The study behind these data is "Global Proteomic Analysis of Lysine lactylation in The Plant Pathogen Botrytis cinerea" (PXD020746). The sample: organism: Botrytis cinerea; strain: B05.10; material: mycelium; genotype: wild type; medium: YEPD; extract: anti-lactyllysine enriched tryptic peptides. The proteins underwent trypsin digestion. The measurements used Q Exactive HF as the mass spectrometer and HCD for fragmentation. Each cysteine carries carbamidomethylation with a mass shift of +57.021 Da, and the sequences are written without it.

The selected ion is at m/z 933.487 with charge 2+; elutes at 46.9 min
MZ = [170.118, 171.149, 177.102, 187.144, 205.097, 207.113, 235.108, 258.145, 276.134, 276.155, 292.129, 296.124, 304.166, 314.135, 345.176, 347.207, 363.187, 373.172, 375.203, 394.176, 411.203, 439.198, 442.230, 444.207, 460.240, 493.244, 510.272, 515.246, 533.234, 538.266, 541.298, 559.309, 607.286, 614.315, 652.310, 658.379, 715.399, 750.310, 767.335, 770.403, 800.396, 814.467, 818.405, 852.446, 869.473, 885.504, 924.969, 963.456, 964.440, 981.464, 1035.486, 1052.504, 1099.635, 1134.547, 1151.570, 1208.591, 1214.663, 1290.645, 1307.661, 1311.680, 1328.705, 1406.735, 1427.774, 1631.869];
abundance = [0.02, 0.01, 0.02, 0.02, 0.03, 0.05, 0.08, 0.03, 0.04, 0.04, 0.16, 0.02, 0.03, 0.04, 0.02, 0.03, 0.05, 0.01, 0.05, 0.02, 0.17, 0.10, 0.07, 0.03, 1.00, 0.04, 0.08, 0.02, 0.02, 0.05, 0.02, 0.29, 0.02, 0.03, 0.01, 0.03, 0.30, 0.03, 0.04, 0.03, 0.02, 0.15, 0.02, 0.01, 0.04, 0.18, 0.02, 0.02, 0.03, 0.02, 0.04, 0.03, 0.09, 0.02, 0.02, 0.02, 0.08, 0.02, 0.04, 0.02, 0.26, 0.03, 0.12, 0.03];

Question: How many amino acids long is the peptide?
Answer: 17 residues.

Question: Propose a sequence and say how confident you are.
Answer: YAGFVNDK[hydroxyisobutyryl]AVGVVPSEK [90%]

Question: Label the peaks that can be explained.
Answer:
177.102	internal GF-CO
205.097	internal GF
207.113	a2
235.108	b2
258.145	y2-H2O
276.134	internal AGF
276.155	y2
292.129	b3
296.124	internal PSE-H2O
304.166	internal GFV
314.135	internal PSE
345.176	y3-H2O
363.187	y3
375.203	internal AGFV
411.203	a4
439.198	b4
442.230	y4-H2O
444.207	internal NDK[hydroxyisobutyryl]
460.240	y4
510.272	a5
515.246	internal NDK[hydroxyisobutyryl]A
538.266	b5
541.298	y5-H2O
559.309	y5
652.310	b6
658.379	y6
715.399	y7
750.310	b7-NH3
767.335	b7
814.467	y8
885.504	y9
924.969	precursor-NH3 2+
963.456	b8-H2O
964.440	b8-NH3
981.464	b8
1035.486	b9-NH3
1052.504	b9
1099.635	y10
1134.547	b10-NH3
1151.570	b10
1208.591	b11
1214.663	y11
1290.645	b12-NH3
1307.661	b12
1311.680	y12-NH3
1328.705	y12
1406.735	b13
1427.774	y13
1631.869	y15